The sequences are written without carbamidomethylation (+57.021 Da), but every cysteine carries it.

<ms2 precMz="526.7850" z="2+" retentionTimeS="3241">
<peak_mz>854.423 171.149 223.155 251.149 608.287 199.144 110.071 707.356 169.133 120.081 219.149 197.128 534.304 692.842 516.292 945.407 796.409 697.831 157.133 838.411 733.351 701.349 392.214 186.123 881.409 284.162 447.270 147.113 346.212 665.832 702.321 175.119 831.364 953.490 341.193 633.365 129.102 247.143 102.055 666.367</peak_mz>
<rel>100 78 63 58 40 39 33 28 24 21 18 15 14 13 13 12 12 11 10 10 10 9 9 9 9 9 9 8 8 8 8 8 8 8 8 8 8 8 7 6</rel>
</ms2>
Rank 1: VVFVSESGTK
Estimated confidence: confident, 99%
Modified residues: none
Elemental formula: C47H77N11O16
Precursor error: +0.4 ppm
Intensity explained: 49%
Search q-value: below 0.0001
Neutral mass: 1051.555 Da
Identified fragments:
102.055  imm. E
120.081  imm. F
129.102  y1-H2O
147.113  y1
171.149  a2
199.144  b2
219.149  internal VF-CO
247.143  internal VF
346.212  b3
392.214  y4
608.287  y6
707.356  y7
854.423  y8
953.490  y9
Further peaks fit a co-eluting peptide: HIPVSVNEDM[+15.9949]VGHK (3+, m/z 526.60): b2 251.149, y3 341.193, b4 447.270, b5 534.304, y6 702.321, y7 831.364, y8 945.407

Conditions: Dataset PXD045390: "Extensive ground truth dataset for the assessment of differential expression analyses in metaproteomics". Protease for the digest: trypsin. Acquisition details: instrument Orbitrap Exploris 480, fragmentation HCD.